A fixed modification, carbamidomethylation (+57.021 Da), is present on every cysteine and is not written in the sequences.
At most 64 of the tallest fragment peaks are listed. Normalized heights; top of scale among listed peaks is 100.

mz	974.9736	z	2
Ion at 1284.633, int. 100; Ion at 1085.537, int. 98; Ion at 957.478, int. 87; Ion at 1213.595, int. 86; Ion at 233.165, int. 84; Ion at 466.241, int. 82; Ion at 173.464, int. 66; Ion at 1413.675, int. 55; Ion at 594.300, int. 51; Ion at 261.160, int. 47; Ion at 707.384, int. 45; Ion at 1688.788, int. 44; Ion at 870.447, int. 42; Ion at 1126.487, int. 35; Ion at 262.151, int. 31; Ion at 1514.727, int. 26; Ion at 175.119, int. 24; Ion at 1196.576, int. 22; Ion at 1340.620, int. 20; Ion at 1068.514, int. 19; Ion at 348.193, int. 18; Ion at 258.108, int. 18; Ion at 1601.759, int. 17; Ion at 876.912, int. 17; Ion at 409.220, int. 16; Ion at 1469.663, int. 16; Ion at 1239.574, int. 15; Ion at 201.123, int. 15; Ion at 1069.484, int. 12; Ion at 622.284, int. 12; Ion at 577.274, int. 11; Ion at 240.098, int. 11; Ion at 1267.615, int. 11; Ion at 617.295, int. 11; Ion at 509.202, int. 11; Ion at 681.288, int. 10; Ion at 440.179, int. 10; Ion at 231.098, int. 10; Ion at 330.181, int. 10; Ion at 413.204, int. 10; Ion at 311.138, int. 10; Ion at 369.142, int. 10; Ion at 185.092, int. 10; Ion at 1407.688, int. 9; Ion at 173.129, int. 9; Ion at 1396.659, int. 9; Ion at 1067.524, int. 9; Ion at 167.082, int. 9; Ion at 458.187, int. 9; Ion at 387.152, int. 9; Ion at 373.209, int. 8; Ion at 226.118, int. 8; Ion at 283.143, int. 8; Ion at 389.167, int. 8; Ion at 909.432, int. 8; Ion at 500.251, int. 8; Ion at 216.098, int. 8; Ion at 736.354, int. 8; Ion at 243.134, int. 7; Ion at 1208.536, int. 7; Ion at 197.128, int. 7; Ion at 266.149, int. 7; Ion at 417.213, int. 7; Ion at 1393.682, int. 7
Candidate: FLSSTEAQQSYLQGFSR
Probability: 0.99
Explained intensity: 73%
Precursor neutral mass: 1947.933 Da
Cleavage: one end was not made by the enzyme
Stretches of unproven order: F1-L2
Labelled peaks: int LS-CO at 173.129, y1 at 175.119, int LS at 201.123, int QS at 216.098, int TE at 231.098, a2 at 233.165, b2 at 261.160, y2 at 262.151, b3-H2O at 330.181, b3 at 348.193, int STEA at 389.167, y3 at 409.220, b4-H2O at 417.213, y4 at 466.241, y5-NH3 at 577.274, y5 at 594.300, y6 at 707.384, b7 at 736.354, y7 at 870.447, y8 at 957.478, y9-H2O at 1067.524, y9-NH3 at 1068.514, y9 at 1085.537, y10-NH3 at 1196.576, y10 at 1213.595, y11-NH3 at 1267.615, y11 at 1284.633, y12-NH3 at 1396.659, y12 at 1413.675, y13 at 1514.727, y14 at 1601.759, y15 at 1688.788

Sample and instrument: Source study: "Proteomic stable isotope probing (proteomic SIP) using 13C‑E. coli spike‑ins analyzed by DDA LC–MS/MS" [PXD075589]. Experimental condition: organism: mouse gut microbiome with Escherichia coli spike-in; material: feces peptides spiked with E. coli peptides; treatment: 13C-labeled E. coli peptide spike-in; dose: 2 atom% 13C. The peptides result from digestion with trypsin. Peptides were fragmented with HCD and the spectra were recorded on Orbitrap Fusion.